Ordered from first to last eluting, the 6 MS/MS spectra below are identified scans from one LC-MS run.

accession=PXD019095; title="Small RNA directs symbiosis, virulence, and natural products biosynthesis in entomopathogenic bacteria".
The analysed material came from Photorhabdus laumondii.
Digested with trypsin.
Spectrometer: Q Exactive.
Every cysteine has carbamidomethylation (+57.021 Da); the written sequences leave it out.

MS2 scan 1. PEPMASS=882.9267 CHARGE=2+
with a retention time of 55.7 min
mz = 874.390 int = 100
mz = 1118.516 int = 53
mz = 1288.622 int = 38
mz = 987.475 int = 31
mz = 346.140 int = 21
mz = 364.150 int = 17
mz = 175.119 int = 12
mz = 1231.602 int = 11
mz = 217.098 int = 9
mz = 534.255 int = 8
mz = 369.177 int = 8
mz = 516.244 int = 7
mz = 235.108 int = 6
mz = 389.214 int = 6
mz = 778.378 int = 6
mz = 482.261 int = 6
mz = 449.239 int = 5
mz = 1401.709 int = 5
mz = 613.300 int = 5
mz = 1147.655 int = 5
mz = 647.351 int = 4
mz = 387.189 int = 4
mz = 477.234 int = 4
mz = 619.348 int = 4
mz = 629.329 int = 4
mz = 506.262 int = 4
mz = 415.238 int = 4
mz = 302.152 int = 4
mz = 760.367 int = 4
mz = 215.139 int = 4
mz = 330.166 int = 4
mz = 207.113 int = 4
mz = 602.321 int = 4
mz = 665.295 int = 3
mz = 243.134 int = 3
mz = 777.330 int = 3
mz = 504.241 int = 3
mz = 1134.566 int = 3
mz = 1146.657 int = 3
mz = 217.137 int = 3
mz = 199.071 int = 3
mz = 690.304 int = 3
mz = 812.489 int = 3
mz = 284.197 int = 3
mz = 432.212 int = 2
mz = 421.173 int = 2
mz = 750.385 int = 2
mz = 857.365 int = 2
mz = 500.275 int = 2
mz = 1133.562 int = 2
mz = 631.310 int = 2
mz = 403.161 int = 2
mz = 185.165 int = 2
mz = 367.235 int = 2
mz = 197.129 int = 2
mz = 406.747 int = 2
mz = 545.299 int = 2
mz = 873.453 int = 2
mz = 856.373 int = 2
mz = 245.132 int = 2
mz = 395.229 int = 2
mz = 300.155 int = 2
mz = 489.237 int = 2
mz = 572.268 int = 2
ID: FSEIGIMLPSGEDVDR
Confidence in the match: almost certain
Calculated mass: 1763.8400 Da
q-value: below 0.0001
Order taken from the database: F1-S2, G11-E12, V14-D15
Peak annotations:
mz,ion
175.119,y1+
389.214,y3+
504.241,y4+
690.304,y6+
777.330,y7+
874.390,y8+
987.475,y9+
1118.516,y10+
1231.602,y11+
1288.622,y12+
1401.709,y13+
235.108,b2+
364.150,b3+
477.234,b4+
534.255,b5+
778.378,b7+
856.373,y8-H2O+
857.365,y8-NH3+
217.098,b2-H2O+
346.140,b3-H2O+
516.244,b5-H2O+
629.329,b6-H2O+
760.367,b7-H2O+
873.453,b8-H2O+
207.113,a2+
449.239,a4+
506.262,a5+
750.385,a7+
215.139,internal EI-CO
217.137,internal IM-CO
243.134,internal EI
245.132,internal IM
284.197,internal IGI
300.155,internal EIG
302.152,internal GIM
330.166,internal SEI
387.189,internal SEIG
415.238,internal IGIM

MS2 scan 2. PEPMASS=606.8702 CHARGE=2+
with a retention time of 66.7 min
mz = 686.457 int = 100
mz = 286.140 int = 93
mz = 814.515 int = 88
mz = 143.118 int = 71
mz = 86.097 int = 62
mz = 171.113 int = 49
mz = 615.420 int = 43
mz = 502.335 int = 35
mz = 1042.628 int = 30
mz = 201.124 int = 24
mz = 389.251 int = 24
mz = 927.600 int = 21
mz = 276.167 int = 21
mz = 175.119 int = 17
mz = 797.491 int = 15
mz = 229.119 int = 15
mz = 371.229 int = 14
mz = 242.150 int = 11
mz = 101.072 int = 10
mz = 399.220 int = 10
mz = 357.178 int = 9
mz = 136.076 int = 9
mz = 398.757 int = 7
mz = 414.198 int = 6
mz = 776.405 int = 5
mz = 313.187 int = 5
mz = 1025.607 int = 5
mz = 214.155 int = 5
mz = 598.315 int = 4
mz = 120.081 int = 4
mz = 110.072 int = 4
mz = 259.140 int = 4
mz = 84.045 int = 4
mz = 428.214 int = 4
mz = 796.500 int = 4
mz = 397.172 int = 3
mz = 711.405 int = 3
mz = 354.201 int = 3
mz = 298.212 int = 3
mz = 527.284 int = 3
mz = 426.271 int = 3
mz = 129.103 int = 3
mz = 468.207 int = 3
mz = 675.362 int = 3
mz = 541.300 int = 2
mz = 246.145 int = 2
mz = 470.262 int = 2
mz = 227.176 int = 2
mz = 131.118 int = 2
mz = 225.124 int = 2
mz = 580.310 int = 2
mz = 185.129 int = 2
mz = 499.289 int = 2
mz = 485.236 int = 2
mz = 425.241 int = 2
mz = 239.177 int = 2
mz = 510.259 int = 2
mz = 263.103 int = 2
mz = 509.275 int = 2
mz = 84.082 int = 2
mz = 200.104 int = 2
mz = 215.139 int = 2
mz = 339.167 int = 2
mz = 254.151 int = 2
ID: GLDLQALLITR
Confidence in the match: almost certain
Calculated mass: 1211.7238 Da
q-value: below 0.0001
Order taken from the database: G1-L2
Peak annotations:
mz,ion
175.119,y1+
276.167,y2+
389.251,y3+
502.335,y4+
615.420,y5+
686.457,y6+
814.515,y7+
927.600,y8+
1042.628,y9+
171.113,b2+
286.140,b3+
399.220,b4+
527.284,b5+
598.315,b6+
711.405,b7+
259.140,y2-NH3+
796.500,y7-H2O+
797.491,y7-NH3+
398.757,y7-H2O++
1025.607,y9-NH3+
509.275,b5-H2O+
510.259,b5-NH3+
580.310,b6-H2O+
143.118,a2+
371.229,a4+
499.289,a5+
185.129,internal AL
200.104,internal QA
201.124,internal LD-CO
214.155,internal LQ-CO
215.139,internal IT
227.176,internal LL
229.119,internal LD
242.150,internal LQ
298.212,internal ALL
313.187,internal LQA
357.178,internal DLQ
426.271,internal LQAL
428.214,internal DLQA
470.262,internal LDLQ
84.045,Imm-Q-NH3
86.097,Imm-L/I
101.072,Imm-Q

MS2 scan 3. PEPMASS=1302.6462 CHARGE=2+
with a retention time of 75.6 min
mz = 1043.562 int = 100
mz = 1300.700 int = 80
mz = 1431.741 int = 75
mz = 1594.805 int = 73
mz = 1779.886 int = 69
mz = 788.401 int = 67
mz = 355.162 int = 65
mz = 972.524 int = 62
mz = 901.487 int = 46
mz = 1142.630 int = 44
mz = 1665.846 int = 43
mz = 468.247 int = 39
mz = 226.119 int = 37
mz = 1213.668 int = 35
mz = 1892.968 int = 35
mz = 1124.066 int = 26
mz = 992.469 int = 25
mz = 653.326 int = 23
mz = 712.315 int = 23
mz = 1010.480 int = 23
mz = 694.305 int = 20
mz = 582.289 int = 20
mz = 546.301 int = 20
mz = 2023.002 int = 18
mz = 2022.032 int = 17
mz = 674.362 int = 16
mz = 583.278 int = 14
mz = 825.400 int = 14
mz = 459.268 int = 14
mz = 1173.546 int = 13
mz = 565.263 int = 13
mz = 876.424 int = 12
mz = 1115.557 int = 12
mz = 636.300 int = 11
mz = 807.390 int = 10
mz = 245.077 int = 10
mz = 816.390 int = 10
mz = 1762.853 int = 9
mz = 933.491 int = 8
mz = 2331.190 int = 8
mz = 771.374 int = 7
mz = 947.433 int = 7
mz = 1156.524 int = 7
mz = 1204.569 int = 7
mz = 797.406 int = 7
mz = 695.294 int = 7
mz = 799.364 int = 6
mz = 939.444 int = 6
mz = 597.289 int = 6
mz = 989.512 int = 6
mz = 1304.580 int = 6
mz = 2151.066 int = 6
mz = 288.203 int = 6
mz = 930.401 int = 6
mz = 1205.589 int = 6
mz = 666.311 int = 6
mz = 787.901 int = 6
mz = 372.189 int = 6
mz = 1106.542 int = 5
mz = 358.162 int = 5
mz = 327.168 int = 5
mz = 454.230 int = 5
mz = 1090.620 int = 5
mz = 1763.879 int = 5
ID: EDLPQELNAYMSAVAALNQSGNLR
Confidence in the match: almost certain
Calculated mass: 2603.2650 Da
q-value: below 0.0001
Order taken from the database: E1-D2, P4-Q5, G21-N22, L23-R24
Peak annotations:
mz,ion
288.203,y2+
459.268,y4+
546.301,y5+
674.362,y6+
788.401,y7+
901.487,y8+
972.524,y9+
1043.562,y10+
1142.630,y11+
1213.668,y12+
1300.700,y13+
1431.741,y14+
1594.805,y15+
1665.846,y16+
1779.886,y17+
1892.968,y18+
1124.066,y21++
245.077,b2+
358.162,b3+
583.278,b5+
712.315,b6+
825.400,b7+
939.444,b8+
1010.480,b9+
1173.546,b10+
1304.580,b11+
771.374,y7-NH3+
1762.853,y17-NH3+
1115.557,y21-NH3++
565.263,b5-H2O+
694.305,b6-H2O+
695.294,b6-NH3+
807.390,b7-H2O+
992.469,b9-H2O+
1156.524,b10-NH3+
797.406,a7+
226.119,internal PQ
355.162,internal PQE
372.189,internal SGNL
454.230,internal DLPQ
468.247,internal LPQE
582.289,internal PQELN
653.326,internal PQELNA
1763.879,y17-NH3+ iso1

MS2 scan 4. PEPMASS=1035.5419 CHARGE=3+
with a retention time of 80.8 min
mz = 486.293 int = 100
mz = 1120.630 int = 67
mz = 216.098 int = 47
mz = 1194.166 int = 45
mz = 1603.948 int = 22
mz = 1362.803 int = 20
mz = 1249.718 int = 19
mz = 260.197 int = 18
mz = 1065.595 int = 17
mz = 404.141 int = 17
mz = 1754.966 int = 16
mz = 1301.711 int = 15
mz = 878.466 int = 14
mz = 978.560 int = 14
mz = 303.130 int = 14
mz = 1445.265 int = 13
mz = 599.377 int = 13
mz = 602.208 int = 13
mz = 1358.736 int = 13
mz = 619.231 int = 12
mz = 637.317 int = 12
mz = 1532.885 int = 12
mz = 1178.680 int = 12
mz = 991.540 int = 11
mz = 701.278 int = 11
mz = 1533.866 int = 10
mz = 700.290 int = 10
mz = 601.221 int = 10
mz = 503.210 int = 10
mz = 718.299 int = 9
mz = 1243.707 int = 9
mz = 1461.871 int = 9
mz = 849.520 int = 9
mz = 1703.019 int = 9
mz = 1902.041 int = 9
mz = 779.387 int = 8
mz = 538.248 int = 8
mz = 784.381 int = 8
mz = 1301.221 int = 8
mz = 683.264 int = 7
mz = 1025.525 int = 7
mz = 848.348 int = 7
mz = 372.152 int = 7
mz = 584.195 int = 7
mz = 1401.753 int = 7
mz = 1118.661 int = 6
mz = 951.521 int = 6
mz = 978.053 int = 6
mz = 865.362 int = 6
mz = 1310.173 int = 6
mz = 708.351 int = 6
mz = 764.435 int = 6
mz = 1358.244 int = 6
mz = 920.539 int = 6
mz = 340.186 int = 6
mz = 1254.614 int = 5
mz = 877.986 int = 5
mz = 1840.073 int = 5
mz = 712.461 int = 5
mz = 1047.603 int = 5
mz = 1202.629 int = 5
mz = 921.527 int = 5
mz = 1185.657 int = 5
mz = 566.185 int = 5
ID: SQSSNDVFPTAMHVAAVIALSEHLIPELK
Confidence in the match: almost certain
Calculated mass: 3103.6012 Da
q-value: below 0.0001
Order taken from the database: S1-Q2, P9-M12, P26-E27, L28-K29
Peak annotations:
mz,ion
260.197,y2+
486.293,y4+
599.377,y5+
712.461,y6+
849.520,y7+
978.560,y8+
1065.595,y9+
1178.680,y10+
1249.718,y11+
1362.803,y12+
1461.871,y13+
1603.948,y15+
1703.019,y16+
1840.073,y17+
920.539,y17++
1120.630,y21++
1194.166,y22++
1243.707,y23++
1301.221,y24++
1358.244,y25++
1401.753,y26++
1445.265,y27++
216.098,b2+
303.130,b3+
619.231,b6+
718.299,b7+
865.362,b8+
1310.173,b25++
1185.657,y22-NH3++
372.152,b4-H2O+
601.221,b6-H2O+
602.208,b6-NH3+
700.290,b7-H2O+
701.278,b7-NH3+
848.348,b8-NH3+
340.186,internal IPE
404.141,internal SSND
538.248,internal PTAMH
637.317,internal PTAMHV
1301.711,y24++ iso1
1358.736,y25++ iso1

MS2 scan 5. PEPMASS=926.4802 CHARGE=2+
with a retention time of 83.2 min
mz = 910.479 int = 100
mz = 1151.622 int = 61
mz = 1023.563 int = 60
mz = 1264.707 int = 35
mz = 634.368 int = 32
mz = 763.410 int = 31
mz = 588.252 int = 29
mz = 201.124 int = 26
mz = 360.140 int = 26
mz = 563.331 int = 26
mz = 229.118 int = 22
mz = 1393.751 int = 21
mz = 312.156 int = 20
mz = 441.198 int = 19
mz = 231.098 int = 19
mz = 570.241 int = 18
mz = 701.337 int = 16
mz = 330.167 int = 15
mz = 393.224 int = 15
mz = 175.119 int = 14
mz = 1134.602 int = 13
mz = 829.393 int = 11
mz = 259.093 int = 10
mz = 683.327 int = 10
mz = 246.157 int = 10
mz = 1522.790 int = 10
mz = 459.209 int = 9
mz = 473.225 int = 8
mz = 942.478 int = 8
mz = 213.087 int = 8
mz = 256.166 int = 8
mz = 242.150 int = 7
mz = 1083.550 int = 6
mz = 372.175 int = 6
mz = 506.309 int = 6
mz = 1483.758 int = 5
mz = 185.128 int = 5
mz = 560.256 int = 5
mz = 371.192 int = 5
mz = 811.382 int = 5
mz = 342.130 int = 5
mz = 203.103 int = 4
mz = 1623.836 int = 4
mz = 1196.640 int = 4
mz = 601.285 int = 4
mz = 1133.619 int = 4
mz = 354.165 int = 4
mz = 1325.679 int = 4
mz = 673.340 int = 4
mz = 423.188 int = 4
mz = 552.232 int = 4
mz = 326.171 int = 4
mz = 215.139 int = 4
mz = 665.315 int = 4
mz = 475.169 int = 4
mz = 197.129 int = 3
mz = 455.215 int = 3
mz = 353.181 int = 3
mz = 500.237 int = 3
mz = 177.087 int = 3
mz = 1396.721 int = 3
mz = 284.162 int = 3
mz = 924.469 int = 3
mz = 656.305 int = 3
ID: DLTEELQIFEAGLFAR
Confidence in the match: almost certain
Calculated mass: 1850.9414 Da
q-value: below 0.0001
Order taken from the database: D1-L2
Peak annotations:
mz,ion
175.119,y1+
246.157,y2+
393.224,y3+
506.309,y4+
563.331,y5+
634.368,y6+
763.410,y7+
910.479,y8+
1023.563,y9+
1151.622,y10+
1264.707,y11+
1393.751,y12+
1522.790,y13+
1623.836,y14+
229.118,b2+
330.167,b3+
459.209,b4+
588.252,b5+
701.337,b6+
829.393,b7+
942.478,b8+
1133.619,y10-H2O+
1134.602,y10-NH3+
312.156,b3-H2O+
441.198,b4-H2O+
570.241,b5-H2O+
683.327,b6-H2O+
811.382,b7-H2O+
924.469,b8-H2O+
201.124,a2+
560.256,a5+
673.340,a6+
197.129,internal LT-H2O
203.103,internal TE-CO
213.087,internal TE-H2O
215.139,internal LT
231.098,internal TE
242.150,internal LQ
259.093,internal EE
342.130,internal TEE-H2O
353.181,internal ELQ-H2O
354.165,internal EEL-H2O
360.140,internal TEE
371.192,internal ELQ
372.175,internal EEL
473.225,internal LTEE
500.237,internal EELQ

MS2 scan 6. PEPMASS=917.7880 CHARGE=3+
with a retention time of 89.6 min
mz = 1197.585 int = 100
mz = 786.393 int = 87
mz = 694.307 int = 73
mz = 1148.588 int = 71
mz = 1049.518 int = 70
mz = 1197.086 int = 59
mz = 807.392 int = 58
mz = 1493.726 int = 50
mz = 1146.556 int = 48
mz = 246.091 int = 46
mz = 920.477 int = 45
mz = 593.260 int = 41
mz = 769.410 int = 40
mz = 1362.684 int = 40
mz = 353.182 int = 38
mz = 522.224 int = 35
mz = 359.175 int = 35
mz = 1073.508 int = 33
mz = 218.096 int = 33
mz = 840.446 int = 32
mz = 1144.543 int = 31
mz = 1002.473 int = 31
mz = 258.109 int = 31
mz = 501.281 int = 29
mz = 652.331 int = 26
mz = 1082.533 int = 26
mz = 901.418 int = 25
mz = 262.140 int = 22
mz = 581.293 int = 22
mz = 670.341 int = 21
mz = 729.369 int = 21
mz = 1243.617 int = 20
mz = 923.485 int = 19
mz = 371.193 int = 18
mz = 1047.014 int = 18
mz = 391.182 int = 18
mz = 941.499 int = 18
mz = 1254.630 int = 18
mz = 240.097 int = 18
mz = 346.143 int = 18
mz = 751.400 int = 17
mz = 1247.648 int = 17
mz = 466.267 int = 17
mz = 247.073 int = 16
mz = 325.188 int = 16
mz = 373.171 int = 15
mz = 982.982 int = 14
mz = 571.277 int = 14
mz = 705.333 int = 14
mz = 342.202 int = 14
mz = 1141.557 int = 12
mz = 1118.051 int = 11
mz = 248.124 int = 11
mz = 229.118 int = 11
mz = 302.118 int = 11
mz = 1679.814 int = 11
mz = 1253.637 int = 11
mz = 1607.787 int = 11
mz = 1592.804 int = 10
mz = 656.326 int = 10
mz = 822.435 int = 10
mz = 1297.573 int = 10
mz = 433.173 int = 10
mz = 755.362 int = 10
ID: EQILDAVATMSVMDVVELITAMEDK
Confidence in the match: almost certain
Calculated mass: 2750.3428 Da
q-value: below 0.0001
Order taken from the database: E1-Q2, L4-A6, D24-K25
Peak annotations:
mz,ion
262.140,y2+
391.182,y3+
522.224,y4+
593.260,y5+
694.307,y6+
807.392,y7+
920.477,y8+
1049.518,y9+
1148.588,y10+
1247.648,y11+
1362.684,y12+
1493.726,y13+
1592.804,y14+
1679.814,y15+
258.109,b2+
371.193,b3+
670.341,b6+
769.410,b7+
840.446,b8+
941.499,b9+
373.171,y3-H2O+
982.982,y18-H2O++
240.097,b2-H2O+
353.182,b3-H2O+
466.267,b4-H2O+
581.293,b5-H2O+
652.331,b6-H2O+
751.400,b7-H2O+
822.435,b8-H2O+
923.485,b9-H2O+
1141.557,b11-H2O+
229.118,internal LD
247.073,internal MD
342.202,internal ILD
346.143,internal VMD
433.173,internal SVMD